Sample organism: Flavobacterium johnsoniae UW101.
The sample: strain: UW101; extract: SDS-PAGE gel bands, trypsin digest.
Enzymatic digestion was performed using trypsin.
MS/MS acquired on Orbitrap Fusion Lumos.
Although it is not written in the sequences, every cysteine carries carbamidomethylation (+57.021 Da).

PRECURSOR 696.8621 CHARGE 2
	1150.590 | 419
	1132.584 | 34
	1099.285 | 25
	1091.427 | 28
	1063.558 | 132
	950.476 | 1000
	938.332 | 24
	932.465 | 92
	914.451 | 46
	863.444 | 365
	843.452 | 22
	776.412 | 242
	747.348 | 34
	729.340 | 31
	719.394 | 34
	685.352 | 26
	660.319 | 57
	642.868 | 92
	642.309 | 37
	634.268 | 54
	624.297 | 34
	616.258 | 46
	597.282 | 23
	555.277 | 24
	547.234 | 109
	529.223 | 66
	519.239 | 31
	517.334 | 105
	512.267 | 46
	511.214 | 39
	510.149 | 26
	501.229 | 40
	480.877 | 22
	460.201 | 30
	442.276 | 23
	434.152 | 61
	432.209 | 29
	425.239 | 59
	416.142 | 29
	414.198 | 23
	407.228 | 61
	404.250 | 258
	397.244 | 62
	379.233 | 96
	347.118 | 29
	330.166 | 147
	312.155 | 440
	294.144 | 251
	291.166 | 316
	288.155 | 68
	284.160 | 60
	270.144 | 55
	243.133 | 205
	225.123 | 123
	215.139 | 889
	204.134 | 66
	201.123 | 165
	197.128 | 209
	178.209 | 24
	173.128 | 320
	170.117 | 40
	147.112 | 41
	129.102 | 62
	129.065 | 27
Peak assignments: 147.11 = y1 | 204.13 = y2 | 291.17 = y3 | 404.25 = y4 | 517.33 = y5 | 719.39 = y7 | 776.41 = y8 | 863.44 = y9 | 950.48 = y10 | 1063.56 = y11 | 1150.59 = y12 | 243.13 = b2 | 330.17 = b3 | 129.10 = y1-H2O | 932.47 = y10-H2O | 1132.58 = y12-H2O | 225.12 = b2-H2O | 312.16 = b3-H2O | 425.24 = b4-H2O | 512.27 = b5-H2O | 215.14 = a2 | 173.13 = int(IS-CO) | 201.12 = int(IS) | 270.14 = int(SIS-H2O) | 288.16 = int(SIS) | 347.12 = int(SGSD)
Assignment: EISISSGSDILSGK - secure, 99%
Formula: C58H101N15O24
Calculated mass: 1391.7144 Da
Precursor mass error: -3.4 ppm
Matched intensity: 74%
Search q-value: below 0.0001
Precursor neutral mass: 1391.710 Da
Order not shown by the fragments: E1-I2, S8-D9